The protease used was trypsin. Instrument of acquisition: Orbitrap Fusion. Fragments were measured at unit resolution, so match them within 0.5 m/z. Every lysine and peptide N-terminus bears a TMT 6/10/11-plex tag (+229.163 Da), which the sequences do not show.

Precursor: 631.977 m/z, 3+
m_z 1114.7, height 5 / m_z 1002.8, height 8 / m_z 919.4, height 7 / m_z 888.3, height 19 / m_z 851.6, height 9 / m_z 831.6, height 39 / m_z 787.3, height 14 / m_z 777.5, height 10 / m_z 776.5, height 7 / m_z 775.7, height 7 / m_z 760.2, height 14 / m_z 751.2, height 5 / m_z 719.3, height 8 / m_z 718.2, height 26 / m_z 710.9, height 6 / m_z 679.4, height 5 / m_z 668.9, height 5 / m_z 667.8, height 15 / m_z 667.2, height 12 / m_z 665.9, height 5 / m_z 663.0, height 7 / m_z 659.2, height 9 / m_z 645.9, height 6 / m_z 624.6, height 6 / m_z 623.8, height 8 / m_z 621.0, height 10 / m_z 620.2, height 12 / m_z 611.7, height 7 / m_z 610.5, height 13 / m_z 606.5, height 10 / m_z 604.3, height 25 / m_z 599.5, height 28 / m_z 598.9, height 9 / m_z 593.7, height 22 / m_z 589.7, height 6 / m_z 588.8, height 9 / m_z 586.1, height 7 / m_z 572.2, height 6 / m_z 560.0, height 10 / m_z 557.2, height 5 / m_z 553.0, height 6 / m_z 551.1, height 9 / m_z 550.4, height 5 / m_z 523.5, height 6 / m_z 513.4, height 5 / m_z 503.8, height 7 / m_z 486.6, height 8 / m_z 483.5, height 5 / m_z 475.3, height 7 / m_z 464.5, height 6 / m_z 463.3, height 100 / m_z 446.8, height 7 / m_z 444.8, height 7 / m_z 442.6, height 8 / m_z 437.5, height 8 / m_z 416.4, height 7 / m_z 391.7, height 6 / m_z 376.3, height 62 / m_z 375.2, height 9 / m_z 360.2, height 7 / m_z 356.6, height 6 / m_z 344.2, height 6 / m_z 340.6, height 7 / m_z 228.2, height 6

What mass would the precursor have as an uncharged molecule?
It is 1892.909 Da, since (m/z − 1.00728) × 3 gives that value.

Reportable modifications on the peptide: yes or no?
Yes, this peptide has phosphorylation on S9.

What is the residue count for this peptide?
Number of residues: 12.

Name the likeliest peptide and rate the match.
NPYNLGNDS(+79.97)FSK
How sure: 99%

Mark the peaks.
376.3: y1
463.3: y2
610.5: y3
777.5: y4
446.8: y5++
503.8: y6++
588.8: y8++
645.9: y9++
344.2: b1
604.3: b3
831.6: b5
888.3: b6
444.8: b6++
1002.8: b7
760.2: b11++
679.4: y4-H3PO4
483.5: y7-H3PO4++
593.7: b9-H3PO4++
667.8: b10-H3PO4++
710.9: b11-H3PO4++
718.2: b4 or y10-H2O++
599.5: precursor-H3PO4+++
464.5: y2 isotope
611.7: y3 isotope

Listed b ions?
b1, b3, b5, b6, b7 and b11.

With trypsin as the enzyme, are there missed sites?
Missed cleavages: none.

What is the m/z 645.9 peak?
The peak at m/z 645.9 comes from y9++, that is, the last 9 residues (NLGNDSFSK), charge 2+.

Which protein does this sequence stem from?
DNA repair protein Rad60 (Rad60, Q9VCP1), residues 24 to 35 (other genes whose proteins hold it: 1).